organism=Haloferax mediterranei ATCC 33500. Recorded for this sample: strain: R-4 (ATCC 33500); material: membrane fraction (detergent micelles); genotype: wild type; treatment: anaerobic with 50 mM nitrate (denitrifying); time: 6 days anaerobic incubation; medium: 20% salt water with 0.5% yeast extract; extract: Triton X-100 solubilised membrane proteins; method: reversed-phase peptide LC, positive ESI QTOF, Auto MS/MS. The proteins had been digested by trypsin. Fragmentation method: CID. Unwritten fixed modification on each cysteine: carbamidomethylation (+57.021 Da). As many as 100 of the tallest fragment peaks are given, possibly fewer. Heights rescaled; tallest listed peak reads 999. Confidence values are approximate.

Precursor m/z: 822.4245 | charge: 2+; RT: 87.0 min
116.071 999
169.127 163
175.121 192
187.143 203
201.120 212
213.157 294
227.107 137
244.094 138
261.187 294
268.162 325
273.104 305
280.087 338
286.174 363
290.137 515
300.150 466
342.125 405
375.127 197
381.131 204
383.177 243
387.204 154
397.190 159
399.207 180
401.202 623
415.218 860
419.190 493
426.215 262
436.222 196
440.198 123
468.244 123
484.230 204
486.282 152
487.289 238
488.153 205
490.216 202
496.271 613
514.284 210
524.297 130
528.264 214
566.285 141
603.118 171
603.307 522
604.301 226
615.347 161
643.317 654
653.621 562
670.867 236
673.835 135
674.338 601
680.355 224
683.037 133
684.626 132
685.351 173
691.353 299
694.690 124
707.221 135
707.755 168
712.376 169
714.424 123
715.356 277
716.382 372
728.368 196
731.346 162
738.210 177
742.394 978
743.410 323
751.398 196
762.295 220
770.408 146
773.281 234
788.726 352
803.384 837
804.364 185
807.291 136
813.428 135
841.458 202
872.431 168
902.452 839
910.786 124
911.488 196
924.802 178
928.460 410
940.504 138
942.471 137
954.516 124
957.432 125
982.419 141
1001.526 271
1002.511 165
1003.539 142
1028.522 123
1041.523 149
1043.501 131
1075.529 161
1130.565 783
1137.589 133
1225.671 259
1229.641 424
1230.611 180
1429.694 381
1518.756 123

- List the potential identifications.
  LTAEVEVVEALAEDR
How sure: 0.99

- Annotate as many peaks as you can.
  * 175.121 = y1
* 187.143 = a2
* 268.162 = b3-H2O
* 286.174 = b3
* 401.202 = int(TAEV)
* 415.218 = b4
* 419.190 = y3
* 490.216 = y4
* 496.271 = b5-H2O
* 514.284 = b5
* 603.307 = y5
* 643.317 = b6
* 674.338 = y6
* 715.356 = y13++
* 742.394 = b7
* 803.384 = y7
* 813.428 = precursor-H2O++
* 841.458 = b8
* 902.452 = y8
* 1001.526 = y9
* 1041.523 = b10
* 1130.565 = y10
* 1225.671 = b12
* 1229.641 = y11
* 1429.694 = y13

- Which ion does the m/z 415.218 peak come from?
  The signal at m/z 415.218 corresponds to b4, namely the first 4 residues (LTAE), charge 1+.

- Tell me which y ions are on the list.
  y1, y3, y4, y5, y6, y7, y8, y9, y10, y11 and y13.

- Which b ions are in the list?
  b3, b4, b5, b6, b7, b8, b10 and b12.

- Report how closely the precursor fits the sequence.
  m/z calculated: 822.4280. Resulting error: -4.2 ppm.